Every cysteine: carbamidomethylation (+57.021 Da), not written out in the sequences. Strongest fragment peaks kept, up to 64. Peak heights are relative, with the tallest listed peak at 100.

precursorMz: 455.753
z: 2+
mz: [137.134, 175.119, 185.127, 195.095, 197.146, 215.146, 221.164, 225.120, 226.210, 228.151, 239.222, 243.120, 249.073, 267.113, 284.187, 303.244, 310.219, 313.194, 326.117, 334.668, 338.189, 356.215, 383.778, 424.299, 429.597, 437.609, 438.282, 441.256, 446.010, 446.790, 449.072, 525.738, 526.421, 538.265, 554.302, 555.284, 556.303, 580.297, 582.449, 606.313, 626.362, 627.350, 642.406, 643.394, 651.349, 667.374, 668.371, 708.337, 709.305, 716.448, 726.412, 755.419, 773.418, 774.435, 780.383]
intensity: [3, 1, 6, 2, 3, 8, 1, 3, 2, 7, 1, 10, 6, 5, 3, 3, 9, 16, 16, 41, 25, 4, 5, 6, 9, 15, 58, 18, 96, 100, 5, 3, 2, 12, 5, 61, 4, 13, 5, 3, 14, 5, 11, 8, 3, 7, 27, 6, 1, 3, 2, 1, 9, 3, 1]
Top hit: EIINQQR[Label:13C(6)15N(4)] - high
Molecular formula: C31[13C]6H65N9[15N]4O13; From protein: Nuclear pore complex protein Nup214 (NUP214, P35658); Taxon: Homo sapiens; Order not fixed by the main ion series: E1-I2
Matched peaks: 185.127 y1; 313.194 y2; 441.256 y3; 555.284 y4; 668.371 y5; 356.215 b3; 538.265 y4-NH3; 651.349 y5-NH3; 225.120 b2-H2O; 580.297 b5-H2O; 215.146 a2

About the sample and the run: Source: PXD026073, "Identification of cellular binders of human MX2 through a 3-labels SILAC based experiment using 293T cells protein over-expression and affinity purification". The material is from Homo sapiens. SILAC-labelled 293T cells transfected with tagged constructs; streptavidin affinity purification; pooled samples on SDS-PAGE, in-gel trypsin digestion; nanoLC C18 reversed phase, Orbitrap Velos Pro, data-dependent Top20 CID. Recorded for this sample: strain: 293T; material: cell lysate; extract: streptavidin affinity purification. Digestion protease: trypsin. What were the spectra measured on? LTQ Orbitrap Velos. Fragment m/z values are singly charged equivalents where a charge could be assigned, and as recorded otherwise.